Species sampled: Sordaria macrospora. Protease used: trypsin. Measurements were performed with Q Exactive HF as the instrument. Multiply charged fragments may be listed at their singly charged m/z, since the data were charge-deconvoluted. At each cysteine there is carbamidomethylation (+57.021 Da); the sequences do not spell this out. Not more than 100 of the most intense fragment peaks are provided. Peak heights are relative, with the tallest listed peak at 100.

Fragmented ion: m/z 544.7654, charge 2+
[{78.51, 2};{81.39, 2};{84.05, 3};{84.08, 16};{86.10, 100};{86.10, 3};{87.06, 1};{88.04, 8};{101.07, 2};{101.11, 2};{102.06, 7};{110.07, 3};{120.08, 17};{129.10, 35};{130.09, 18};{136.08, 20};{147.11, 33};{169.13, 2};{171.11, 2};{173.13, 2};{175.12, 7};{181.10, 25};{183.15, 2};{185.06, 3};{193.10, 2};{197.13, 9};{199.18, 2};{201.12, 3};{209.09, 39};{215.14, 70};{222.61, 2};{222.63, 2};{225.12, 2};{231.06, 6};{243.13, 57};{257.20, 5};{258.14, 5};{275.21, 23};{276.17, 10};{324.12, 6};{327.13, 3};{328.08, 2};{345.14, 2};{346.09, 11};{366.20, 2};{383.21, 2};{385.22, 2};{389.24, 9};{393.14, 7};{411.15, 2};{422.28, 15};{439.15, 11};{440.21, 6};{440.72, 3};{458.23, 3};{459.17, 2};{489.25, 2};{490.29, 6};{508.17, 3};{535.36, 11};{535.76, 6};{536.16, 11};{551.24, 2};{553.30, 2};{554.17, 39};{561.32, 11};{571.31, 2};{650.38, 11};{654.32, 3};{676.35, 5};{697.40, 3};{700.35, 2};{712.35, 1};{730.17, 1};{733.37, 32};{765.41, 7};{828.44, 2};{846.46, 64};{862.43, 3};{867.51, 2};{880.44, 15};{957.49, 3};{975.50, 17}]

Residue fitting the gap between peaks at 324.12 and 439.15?
It works out to 115.03, which fits aspartate (D) (residue mass 115.03).

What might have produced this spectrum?
(-17.03)-QPDDDLFKK
Certainty: 99%

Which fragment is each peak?
y1 at 147.11 | y2 at 275.21 | y3 at 422.28 | y4 at 535.36 | y5 at 650.38 | y6 at 765.41 | y6 2+ at 383.21 | y7 at 880.44 | y7 2+ at 440.72 | y8 2+ at 489.25 | b2 at 209.09 | b3 at 324.12 | b4 at 439.15 | b5 at 554.17 | y1-H2O at 129.10 | y1-NH3 at 130.09 | y2-H2O at 257.20 | y7-H2O at 862.43 | b5-H2O at 536.16 | a1 at 84.05 | a2 at 181.10 | a4 at 411.15 | precursor-H2O 2+ at 535.76 | internal-DD at 231.06 | internal-FK at 276.17 | internal-DDD at 346.09 | internal-DDDL at 459.17 | K-NH3 immonium at 84.08 | L/I immonium at 86.10 | D immonium at 88.04 | Q immonium at 101.07 | K immonium at 101.11 | F immonium at 120.08

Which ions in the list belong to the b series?
b2, b3, b4 and b5.

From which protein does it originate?
Fatty acid hydroxylase domain-containing protein (SMACR_07109, A0A8S8ZMZ5), residues 296 to 304.